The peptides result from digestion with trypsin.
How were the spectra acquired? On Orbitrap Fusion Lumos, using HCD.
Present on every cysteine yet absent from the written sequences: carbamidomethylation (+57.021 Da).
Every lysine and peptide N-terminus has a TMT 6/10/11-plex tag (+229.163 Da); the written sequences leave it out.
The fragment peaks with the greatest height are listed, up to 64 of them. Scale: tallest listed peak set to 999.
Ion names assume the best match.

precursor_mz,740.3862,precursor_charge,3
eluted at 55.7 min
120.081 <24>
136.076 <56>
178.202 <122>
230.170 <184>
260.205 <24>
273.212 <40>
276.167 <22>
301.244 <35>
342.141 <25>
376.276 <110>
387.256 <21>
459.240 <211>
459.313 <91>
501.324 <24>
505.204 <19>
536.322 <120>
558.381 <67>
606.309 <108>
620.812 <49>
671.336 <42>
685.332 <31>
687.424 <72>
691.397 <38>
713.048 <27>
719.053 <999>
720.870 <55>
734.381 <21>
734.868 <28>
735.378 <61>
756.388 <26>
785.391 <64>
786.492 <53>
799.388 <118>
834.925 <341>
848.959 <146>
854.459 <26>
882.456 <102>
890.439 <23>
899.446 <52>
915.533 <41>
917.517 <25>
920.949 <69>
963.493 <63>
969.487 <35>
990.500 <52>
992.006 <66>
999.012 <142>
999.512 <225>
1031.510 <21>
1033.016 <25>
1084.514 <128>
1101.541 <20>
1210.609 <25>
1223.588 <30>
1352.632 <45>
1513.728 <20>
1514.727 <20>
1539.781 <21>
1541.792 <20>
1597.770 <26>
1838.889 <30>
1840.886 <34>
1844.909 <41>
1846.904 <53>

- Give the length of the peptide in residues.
  15 residues.

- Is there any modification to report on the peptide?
  Reportable modification: yes; oxidation on M14.

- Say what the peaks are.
  y1 +K 376.276
b3 +GGD 459.240
b4 +F 606.309
b6 +LY 882.456
b7 +S 969.487
b8 +D 1084.514
b9(2+) +R 620.812
b10(2+) +E 685.332
b11(2+) +V 734.868
b12 +E 1597.770
b12(2+) 799.388
y2-64 459.313
y3-64 558.381
y4-64 687.424
y5-64 786.492
y6-64 915.533
b9-17 1223.588
b10-17 1352.632
a6 854.459
prec-64(3+) 719.053
prec-18(3+) 734.381
F immonium 120.081
Y immonium 136.076
intact tag 230.170

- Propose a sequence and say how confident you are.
  GGDFLYSDREVEVM(+15.99)K
Estimated probability: 0.99

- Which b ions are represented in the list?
  b3, b4, b6, b7, b8, b9, b10, b11 and b12.

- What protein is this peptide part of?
  Copper homeostasis protein cutC homolog (Cutc, Q9D8X1), residues 85 to 99.